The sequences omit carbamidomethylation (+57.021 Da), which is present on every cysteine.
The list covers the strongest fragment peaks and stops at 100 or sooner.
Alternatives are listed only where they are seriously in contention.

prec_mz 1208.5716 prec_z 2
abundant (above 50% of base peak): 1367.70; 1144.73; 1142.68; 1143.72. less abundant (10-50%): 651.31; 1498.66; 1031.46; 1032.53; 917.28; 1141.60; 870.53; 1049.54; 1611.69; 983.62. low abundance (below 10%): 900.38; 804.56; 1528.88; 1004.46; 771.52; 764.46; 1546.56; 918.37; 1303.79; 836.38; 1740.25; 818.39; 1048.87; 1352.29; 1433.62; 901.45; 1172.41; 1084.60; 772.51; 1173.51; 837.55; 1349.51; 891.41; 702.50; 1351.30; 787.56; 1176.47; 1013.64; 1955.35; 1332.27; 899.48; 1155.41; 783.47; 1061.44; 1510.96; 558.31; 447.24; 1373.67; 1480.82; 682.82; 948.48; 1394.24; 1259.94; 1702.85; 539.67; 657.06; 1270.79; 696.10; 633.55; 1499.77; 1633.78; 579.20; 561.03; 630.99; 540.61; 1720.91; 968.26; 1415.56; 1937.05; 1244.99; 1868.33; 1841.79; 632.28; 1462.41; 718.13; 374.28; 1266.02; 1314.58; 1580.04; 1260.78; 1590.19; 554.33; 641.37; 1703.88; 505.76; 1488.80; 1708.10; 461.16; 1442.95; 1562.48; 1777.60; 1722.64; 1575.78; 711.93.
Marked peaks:
* 696.10 = y6
* 783.47 = y7 +S
* 870.53 = y8 +S
* 983.62 = y9 +I
* 1084.60 = y10 +T
* 1155.41 = y11 +A
* 1367.70 = y13 +PD
* 1498.66 = y14 +M
* 1611.69 = y15 +L
* 1049.54 = b9
* 1433.62 = b13
* 1633.78 = b15 +IS
* 1349.51 = y13-H2O
* 558.31 = b5-NH3
* 787.56 = b7-H2O
* 900.38 = b8-H2O
* 1031.46 = b9-H2O
* 1528.88 = b14-H2O
* 1702.85 = b16-H2O
* 1499.77 = y14 13C
Peptide candidates:
- ILYANTQ(+0.98)LMPDATISSSETGM(+15.99)R [0.65]
- ILYAN(+0.98)TQLMPDATISSSETGM(+15.99)R [0.30]
Positional isomers that this scan does not fully resolve.
From protein: DNA integrity scanning protein DisA (disA, P37573)

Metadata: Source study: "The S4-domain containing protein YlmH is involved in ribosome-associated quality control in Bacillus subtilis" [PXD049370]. Source species: Bacillus subtilis subsp. subtilis str. 168. Proteins were subjected to digestion with trypsin. Data acquired on Q Exactive Plus. MS2 resolution: low (0.5 m/z tolerance).